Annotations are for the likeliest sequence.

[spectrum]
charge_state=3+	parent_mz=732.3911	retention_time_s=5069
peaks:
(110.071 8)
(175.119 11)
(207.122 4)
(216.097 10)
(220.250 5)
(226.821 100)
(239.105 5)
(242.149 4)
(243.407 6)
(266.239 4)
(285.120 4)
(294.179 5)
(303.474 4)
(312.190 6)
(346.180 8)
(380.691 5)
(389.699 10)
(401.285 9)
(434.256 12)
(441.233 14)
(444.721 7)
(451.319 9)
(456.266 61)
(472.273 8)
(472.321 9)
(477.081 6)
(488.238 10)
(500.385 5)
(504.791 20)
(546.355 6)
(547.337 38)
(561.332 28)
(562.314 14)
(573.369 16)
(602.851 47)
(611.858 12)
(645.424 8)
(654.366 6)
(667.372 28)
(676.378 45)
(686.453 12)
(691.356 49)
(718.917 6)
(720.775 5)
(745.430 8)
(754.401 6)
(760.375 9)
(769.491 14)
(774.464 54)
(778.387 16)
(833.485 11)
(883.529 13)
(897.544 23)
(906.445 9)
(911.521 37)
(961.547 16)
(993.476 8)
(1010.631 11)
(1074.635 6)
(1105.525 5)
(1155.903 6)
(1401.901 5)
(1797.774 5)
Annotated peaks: y1 175.119, y3 401.285, y4 472.321, y5 573.369, y6 686.453, y7 833.485, y8 961.547, y9 1074.635, b1 434.256, b3 562.314, b4 691.356, b5 778.387, b6 906.445, b7 993.476, y7-CH4SO 769.491, y8-CH4SO 897.544, y8-H2O++ 472.273, y9-CH4SO 1010.631, b5-H2O 760.375
Likeliest peptide: [TMTpro]-EAGESQSQLQM[Oxidation]LTALLR 99%
Mods: a TMTpro tag on the N-terminus and oxidation on M11; Calculated monoisotopic mass: 2194.1588 Da; Mass error: -3.3 ppm; Backbone bonds with an ion: 14 of 16; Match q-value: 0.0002; Source protein: Putative helicase/SNF2 family domain protein (Bd1666, Q6MMG5); Location: 1117-1133; Species: Bdellovibrio bacteriovorus

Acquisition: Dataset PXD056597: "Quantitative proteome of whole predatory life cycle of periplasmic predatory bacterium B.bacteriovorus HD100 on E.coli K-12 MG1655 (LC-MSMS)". The sample was sourced from Bdellovibrio bacteriovorus HD100. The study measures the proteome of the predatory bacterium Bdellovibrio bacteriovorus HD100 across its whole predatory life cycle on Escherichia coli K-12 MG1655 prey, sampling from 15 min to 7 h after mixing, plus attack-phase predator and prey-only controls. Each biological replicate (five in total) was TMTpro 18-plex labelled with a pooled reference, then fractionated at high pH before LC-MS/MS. Experimental condition: strain: HD100 and K-12 MG1655; material: cell pellet; genotype: wild type; medium: Ca/HEPES buffer. The protease used was trypsin. Acquisition was done on Orbitrap Fusion Lumos.